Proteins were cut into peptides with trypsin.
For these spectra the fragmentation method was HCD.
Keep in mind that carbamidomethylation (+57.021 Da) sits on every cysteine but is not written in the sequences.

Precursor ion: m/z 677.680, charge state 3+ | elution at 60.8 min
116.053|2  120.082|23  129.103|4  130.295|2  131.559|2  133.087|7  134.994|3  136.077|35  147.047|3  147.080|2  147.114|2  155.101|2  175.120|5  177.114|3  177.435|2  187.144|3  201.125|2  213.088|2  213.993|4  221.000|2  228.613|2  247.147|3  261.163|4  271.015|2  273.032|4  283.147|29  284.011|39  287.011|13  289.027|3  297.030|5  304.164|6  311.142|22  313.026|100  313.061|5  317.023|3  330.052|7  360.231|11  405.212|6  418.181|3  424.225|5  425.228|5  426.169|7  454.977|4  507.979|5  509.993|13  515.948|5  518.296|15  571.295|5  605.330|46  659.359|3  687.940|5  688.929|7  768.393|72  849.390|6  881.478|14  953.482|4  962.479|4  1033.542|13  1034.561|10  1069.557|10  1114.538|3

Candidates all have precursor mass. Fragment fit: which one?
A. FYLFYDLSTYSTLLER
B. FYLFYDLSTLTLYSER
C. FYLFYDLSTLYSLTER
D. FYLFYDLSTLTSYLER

The answer is C, FYLFYDLSTLYSLTER.

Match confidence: 0.99
Assignments: [(120.082, "imm F"), (136.077, "imm Y"), (175.120, "y1"), (201.125, "int. LS"), (261.163, "int. LF"), (283.147, "a2"), (304.164, "y2"), (311.142, "b2"), (405.212, "y3"), (424.225, "b3"), (426.169, "int. FYD"), (518.296, "y4"), (571.295, "b4"), (605.330, "y5"), (768.393, "y6"), (849.390, "b6"), (881.478, "y7"), (962.479, "b7"), (1069.557, "y9")]